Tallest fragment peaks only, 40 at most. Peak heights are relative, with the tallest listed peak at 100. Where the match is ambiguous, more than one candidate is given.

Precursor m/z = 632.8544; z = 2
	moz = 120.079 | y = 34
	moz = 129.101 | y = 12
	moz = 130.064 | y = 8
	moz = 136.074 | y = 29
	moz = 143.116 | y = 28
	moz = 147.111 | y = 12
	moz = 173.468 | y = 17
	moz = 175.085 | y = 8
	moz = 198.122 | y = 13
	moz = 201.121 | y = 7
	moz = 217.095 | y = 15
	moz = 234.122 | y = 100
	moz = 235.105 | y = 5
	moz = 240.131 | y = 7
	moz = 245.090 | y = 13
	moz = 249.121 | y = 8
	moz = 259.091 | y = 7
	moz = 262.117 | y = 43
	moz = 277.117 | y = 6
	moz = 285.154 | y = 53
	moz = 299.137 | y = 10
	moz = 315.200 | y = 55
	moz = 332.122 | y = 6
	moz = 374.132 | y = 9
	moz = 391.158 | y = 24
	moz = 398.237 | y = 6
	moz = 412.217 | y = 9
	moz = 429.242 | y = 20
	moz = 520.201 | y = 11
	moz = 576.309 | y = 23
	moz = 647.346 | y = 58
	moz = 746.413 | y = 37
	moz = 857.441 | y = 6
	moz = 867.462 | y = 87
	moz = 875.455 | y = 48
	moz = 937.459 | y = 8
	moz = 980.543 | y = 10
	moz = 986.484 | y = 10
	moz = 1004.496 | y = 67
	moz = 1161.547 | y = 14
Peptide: VQGLVNHLQEK (highly likely)
Mods: none | Theoretical neutral mass: 1263.6935 Da | Precursor mass error: +0.6 ppm | Share of listed intensity explained: 19% | Bonds covered: 3 of 10 | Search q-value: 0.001 | Protein: NFX1-type zinc finger-containing 1-like protein (ROHU_034334, A0A498L5P4) | Location: 155-165 | Taxon: Labeo rohita | Neutral mass: 1263.694 Da | Stretches of unproven order: V1-G3, V5-E10
Annotation: y1-18 = 129.101, y1 = 147.111, b3 = 285.154, b4 = 398.237, y7 = 867.462, y8 = 980.543

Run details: Sample species: Labeo rohita. Recorded for this sample: material: intestine tissue; treatment: vehicle (PBS injection); time: 48 hours post infection. Proteins were digested with trypsin. Spectra were acquired by HCD fragmentation; the instrument was Orbitrap Fusion.